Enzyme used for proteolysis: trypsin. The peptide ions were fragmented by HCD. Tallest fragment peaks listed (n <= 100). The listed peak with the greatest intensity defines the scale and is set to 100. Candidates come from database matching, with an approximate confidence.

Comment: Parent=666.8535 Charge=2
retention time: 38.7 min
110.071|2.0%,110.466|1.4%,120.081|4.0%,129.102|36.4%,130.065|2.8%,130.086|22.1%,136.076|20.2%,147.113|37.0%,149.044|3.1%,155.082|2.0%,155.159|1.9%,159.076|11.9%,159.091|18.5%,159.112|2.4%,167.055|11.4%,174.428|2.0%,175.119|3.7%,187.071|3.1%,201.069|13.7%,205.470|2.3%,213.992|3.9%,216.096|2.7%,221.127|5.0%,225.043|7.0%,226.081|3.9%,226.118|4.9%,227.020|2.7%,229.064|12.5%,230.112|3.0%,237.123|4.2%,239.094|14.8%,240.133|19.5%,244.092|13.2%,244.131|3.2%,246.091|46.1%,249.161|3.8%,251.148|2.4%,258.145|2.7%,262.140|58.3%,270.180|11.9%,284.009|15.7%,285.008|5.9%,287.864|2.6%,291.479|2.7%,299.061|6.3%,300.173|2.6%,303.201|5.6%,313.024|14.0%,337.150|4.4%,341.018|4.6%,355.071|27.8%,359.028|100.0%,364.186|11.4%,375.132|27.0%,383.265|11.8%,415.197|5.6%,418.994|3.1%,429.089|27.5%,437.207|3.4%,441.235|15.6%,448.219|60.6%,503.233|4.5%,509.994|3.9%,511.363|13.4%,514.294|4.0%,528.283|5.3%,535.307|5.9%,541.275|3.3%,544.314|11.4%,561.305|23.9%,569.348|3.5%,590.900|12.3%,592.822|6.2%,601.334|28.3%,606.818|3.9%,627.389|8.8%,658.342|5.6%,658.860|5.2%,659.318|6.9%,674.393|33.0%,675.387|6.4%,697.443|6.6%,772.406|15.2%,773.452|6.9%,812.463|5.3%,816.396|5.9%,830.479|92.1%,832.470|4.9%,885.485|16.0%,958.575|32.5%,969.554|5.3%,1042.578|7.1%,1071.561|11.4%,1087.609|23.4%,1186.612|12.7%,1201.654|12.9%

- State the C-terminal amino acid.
  Lysine (K)

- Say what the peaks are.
  y1-H2O 129.102
y1-NH3 130.086
y1 147.113
imm W 159.091
internal NE-CO 216.096
internal NE-H2O 226.081
b2-NH3 229.064
internal EK-H2O 240.133
internal NE 244.092
y2-H2O 244.131
b2 246.091
internal EK 258.145
y2 262.140
internal GVL 270.180
internal LW 300.173
b3 375.132
internal GVLL 383.265
internal LWD 415.197
y3 448.219
b4 503.233
internal LLWD 528.283
y9-H2O^2 535.307
y9^2 544.314
y4 561.305
y10-NH3^2 592.822
y10^2 601.334
precursor-NH3^2 658.342
b6 659.318
y5 674.393
b7 772.406
y6 773.452
y7-H2O 812.463
y7 830.479
b8 885.485
y8 958.575
b9 1071.561
y9 1087.609
b10 1186.612
y10 1201.654

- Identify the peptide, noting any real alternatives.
  #1 MNEKGVLLWDK | near certain